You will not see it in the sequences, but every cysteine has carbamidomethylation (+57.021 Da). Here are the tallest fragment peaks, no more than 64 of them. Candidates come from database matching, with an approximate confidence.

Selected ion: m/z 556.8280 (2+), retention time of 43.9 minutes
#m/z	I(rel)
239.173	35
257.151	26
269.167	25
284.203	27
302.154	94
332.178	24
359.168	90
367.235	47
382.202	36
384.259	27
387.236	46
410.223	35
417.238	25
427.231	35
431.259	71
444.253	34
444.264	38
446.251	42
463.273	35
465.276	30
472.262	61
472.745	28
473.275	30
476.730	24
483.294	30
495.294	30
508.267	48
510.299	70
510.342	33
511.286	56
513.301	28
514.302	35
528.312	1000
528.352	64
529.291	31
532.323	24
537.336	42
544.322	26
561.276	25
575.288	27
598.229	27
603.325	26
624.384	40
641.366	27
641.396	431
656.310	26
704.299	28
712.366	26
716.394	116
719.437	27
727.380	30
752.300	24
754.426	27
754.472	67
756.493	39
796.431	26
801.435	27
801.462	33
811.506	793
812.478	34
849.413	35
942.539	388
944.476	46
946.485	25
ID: GIMGLLPGVQK
Assignment confidence: 0.99
PTMs: none
Error: -0.8 ppm
Explained intensity: 64%
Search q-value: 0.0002
From protein: Signal recognition particle protein (srp, A0A0H3CCF4)
Specificity: one end was not made by the enzyme
Order taken from the database: G1-I2, G8-K11
Peaks accounted for: 431.259 = y_4 | 528.312 = y_5 +P | 641.396 = y_6 +L | 754.472 = y_7 +L | 811.506 = y_8 +G | 942.539 = y_9 +M | 302.154 = b_3 +GIM | 359.168 = b_4 +G | 472.262 = b_5 +L | 511.286 = y_5-NH3 | 444.264 = a_5 | 367.235 = internal-LPGV

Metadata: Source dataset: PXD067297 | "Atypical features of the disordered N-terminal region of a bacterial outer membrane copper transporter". The analysed material came from Caulobacter vibrioides NA1000. Sample conditions: strain: NA1000; medium: PYE. Peptides were generated by digestion with trypsin. Spectra from timsTOF Pro.